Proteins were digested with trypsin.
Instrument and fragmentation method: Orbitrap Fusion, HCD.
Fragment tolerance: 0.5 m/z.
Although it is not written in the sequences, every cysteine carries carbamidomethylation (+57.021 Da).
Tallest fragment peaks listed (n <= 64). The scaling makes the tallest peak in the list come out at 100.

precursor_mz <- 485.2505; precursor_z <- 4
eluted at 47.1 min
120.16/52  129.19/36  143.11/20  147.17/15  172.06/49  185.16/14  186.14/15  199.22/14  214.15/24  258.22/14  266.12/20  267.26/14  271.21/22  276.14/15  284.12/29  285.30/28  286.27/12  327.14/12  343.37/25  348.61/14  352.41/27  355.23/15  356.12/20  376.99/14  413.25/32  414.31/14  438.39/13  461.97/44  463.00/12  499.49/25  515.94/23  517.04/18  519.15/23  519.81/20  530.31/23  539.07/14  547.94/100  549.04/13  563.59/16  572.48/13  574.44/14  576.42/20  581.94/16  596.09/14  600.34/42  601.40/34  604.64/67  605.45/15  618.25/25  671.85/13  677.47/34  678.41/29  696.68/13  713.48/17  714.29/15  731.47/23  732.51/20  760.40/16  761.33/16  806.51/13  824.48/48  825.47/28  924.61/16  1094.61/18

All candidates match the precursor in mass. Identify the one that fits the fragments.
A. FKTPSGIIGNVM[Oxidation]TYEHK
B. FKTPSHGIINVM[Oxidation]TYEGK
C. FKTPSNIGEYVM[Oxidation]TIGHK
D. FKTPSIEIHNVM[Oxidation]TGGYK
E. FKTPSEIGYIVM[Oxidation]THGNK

A, peptide FKTPSGIIGNVM[Oxidation]TYEHK. The matched b and y ions number 16 for A, 5 for B, 6 for C, 5 for D and 7 for E.

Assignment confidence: almost certain
Peak annotations:
| m/z | ion |
|---|---|
| 120.16 | F immonium |
| 129.19 | y1-H2O |
| 147.17 | y1 |
| 258.22 | b2-H2O |
| 266.12 | y2-H2O |
| 276.14 | b2 |
| 284.12 | y2 |
| 413.25 | y3 |
| 499.49 | b10-H2O^2 |
| 519.15 | y8^2 |
| 547.94 | y9^2 |
| 576.42 | y4 |
| 600.34 | b6-H2O |
| 604.64 | y10^2 |
| 618.25 | b6 |
| 677.47 | y5 |
| 713.48 | b7-H2O |
| 731.47 | b7 |
| 824.48 | y6 |
| 825.47 | y6+i |
| 1094.61 | y9 |